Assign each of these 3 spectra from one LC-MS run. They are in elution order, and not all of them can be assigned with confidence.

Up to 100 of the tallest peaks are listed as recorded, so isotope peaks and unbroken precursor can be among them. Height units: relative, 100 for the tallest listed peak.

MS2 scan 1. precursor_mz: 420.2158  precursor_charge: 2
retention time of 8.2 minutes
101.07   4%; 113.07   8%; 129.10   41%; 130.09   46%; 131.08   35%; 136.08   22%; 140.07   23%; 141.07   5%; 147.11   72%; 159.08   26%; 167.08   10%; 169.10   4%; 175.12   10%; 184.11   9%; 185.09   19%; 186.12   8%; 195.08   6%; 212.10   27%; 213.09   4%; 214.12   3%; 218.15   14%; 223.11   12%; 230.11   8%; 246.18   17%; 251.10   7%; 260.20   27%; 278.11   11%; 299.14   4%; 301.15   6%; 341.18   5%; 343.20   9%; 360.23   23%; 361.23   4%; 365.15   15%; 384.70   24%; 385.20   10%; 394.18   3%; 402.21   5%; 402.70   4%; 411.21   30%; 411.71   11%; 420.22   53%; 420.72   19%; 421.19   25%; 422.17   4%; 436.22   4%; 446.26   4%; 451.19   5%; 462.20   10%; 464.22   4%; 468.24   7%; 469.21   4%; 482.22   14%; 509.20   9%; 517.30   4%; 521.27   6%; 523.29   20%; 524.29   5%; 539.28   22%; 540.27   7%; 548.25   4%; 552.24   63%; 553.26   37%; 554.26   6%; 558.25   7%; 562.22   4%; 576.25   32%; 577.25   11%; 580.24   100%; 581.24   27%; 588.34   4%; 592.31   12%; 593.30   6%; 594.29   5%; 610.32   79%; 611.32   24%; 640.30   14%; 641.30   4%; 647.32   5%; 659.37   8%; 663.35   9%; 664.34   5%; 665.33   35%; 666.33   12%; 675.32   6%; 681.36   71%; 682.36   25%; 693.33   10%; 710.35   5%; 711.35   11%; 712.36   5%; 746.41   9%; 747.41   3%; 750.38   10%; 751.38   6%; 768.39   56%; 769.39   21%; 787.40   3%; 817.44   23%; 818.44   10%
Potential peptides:
1. ASAAAGEIK plus a sodium ion in place of a proton (+21.982 Da), site not determined (0.90)
Assignments: y1 = 147.11; y2 = 260.20; y4 = 468.24; y5 = 539.28; y6 = 610.32; y7 = 681.36; y7 2+ = 341.18; y8 = 768.39; y8 2+ = 384.70; b2 = 159.08; b3 = 230.11; b4 = 301.15; b7 = 580.24; b8 = 693.33; y1-H2O = 129.10; y1-NH3 = 130.09; y5-H2O = 521.27; y6-H2O = 592.31; y7-H2O = 663.35; y7-NH3 = 664.34; y8-H2O = 750.38; b2-H2O = 141.07; b3-H2O = 212.10; b7-H2O = 562.22; b8-H2O = 675.32; a2 = 131.08; a7 = 552.24; a8 = 665.33; precursor-H2O 2+ = 411.21; precursor 2+ = 420.22; internal AAA = 214.12; y8 2+ isotope = 385.20; precursor-H2O 2+ isotope = 411.71; precursor 2+ isotope = 420.72; b7 isotope = 581.24; y6 isotope = 611.32; a8 isotope = 666.33; y7 isotope = 682.36; y8-H2O isotope = 751.38; y8 isotope = 769.39

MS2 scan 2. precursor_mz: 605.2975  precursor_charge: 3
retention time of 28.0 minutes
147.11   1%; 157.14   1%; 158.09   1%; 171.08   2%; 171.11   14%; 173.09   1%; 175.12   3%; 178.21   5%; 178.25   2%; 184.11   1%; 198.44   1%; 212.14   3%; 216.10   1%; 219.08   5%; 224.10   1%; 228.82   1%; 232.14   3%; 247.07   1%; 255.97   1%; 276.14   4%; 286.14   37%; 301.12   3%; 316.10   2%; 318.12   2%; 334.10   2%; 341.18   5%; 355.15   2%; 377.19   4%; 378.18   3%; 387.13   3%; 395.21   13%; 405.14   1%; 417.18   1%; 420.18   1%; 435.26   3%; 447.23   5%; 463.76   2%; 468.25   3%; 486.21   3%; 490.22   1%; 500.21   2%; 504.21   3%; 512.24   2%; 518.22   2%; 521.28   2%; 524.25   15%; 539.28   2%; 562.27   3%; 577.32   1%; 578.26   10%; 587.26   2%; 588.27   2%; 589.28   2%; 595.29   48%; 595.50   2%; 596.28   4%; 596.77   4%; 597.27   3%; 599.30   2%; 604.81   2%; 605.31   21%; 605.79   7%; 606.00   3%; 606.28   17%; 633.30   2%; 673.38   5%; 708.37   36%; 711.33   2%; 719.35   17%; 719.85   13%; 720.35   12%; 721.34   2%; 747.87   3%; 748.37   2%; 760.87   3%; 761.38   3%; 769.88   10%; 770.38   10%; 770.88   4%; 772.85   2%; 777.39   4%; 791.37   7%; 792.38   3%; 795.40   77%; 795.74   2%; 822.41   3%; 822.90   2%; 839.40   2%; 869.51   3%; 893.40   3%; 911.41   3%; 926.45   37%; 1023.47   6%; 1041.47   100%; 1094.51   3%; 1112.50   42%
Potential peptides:
1. M[Oxidation]KTPITEAIASADSQGR + a sodium ion in place of a proton (+21.982 Da) (site open) (0.40)
Assignments: y1 = 175.12; y2 = 232.14; y4 = 447.23; y5 = 562.27; y6 = 633.30; y8 = 791.37; y14 2+ = 719.35; y15 2+ = 769.88; b2 = 276.14; b3 = 377.19; b7 = 839.40; y1-NH3 = 158.09; y15-H2O 2+ = 760.87; b2-CH4SO = 212.14; b8-NH3 = 893.40; b10-NH3 2+ = 539.28; precursor-H2O 3+ = 599.30; y14 2+ isotope = 719.85; y14 2+ 2nd isotope = 720.35; y15-H2O 2+ isotope = 761.38; y15 2+ isotope = 770.38; y15 2+ 2nd isotope = 770.88; y8 isotope = 792.38

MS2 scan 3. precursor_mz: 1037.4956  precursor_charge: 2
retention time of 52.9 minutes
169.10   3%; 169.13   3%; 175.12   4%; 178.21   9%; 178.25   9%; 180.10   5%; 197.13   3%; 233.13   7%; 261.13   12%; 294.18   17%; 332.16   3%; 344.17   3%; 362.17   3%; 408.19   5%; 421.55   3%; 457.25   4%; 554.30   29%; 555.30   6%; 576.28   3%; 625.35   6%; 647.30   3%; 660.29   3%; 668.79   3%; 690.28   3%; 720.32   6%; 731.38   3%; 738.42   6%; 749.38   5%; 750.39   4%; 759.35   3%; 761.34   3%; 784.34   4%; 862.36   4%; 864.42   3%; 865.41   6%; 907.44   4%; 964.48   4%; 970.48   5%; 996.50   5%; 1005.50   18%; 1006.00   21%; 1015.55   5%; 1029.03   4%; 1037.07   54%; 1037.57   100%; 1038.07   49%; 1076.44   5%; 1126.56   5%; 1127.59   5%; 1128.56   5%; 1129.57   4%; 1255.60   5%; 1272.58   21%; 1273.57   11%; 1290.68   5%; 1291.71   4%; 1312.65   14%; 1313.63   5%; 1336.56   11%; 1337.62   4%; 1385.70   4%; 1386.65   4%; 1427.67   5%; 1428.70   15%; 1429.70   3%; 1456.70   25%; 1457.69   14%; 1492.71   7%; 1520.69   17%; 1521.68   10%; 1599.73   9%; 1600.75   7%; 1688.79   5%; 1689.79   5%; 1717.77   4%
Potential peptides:
1. LM[Oxidation]TLGDDGPSPVDIAPYFK, carrying a sodium ion in place of a proton (+21.982 Da) at an undetermined site (0.90)
Assignments: y2 = 294.18; y3 = 457.25; y4 = 554.30; y5 = 625.35; y6 = 738.42; y12 = 1312.65; y13 = 1427.67; y15 = 1599.73; y17 2+ = 907.44; b2 = 261.13; b3 = 362.17; b6 = 647.30; b13 = 1336.56; b15 = 1520.69; b2-CH4SO = 197.13; b13-CH4SO = 1272.58; b15-CH4SO = 1456.70; a2 = 233.13; a15 = 1492.71; precursor-CH4SO 2+ = 1005.50; internal APY = 332.16; y4 isotope = 555.30; precursor-CH4SO 2+ isotope = 1006.00; b13-CH4SO isotope = 1273.57; b15 isotope = 1521.68; y15 isotope = 1600.75

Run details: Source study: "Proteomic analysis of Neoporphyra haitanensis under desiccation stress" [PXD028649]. The biological source of the sample is Pyropia haitanensis. Experimental condition: material: thalli; treatment: desiccation to 5% relative water content. Protein digestion was performed with trypsin. The peptide ions were fragmented by HCD; the mass spectrometer was Orbitrap Fusion Lumos.